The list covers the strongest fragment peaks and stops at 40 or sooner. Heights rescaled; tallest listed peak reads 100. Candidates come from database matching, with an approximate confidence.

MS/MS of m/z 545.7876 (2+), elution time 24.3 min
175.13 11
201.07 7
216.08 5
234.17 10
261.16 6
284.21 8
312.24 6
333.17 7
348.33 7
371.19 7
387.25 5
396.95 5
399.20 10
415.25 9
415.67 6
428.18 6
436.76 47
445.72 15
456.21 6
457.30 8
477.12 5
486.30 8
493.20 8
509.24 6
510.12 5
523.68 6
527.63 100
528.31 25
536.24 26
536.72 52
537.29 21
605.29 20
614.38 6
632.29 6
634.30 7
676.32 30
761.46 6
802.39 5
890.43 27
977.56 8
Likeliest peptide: ISTLAQESNK 99%
Mods: none; Precursor error: -5.5 ppm; Explained intensity: 47%; Backbone bonds with an ion: 7 of 9; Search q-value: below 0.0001; Protein match: DDRGK domain-containing protein 1 (AB1Y20_022166, A0AB34JF29); Measured neutral mass: 1089.561 Da; Residues whose order the peaks leave open: T3-L4, N9-K10
Fragment ions:
201.07 b2
261.16 y2
284.21 b3-H2O
348.33 y3
387.25 a4
415.25 b4
436.76 y8-H2O++
445.72 y8++
477.12 y4
486.30 b5
536.72 prec-H2O++
605.29 y5
614.38 b6
676.32 y6
802.39 a8
890.43 y8
977.56 y9

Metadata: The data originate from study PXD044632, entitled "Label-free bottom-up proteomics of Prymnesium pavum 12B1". The specimen is from Prymnesium parvum. Sample conditions: strain: 12B1; material: lyophilized cell pellet; extract: tryptic peptides (urea/SDS lysate). Cleaved with trypsin. Mass spectrometer: Orbitrap Fusion. Fragmentation method: CID. Fragments were measured at unit resolution, so match them within 0.5 m/z.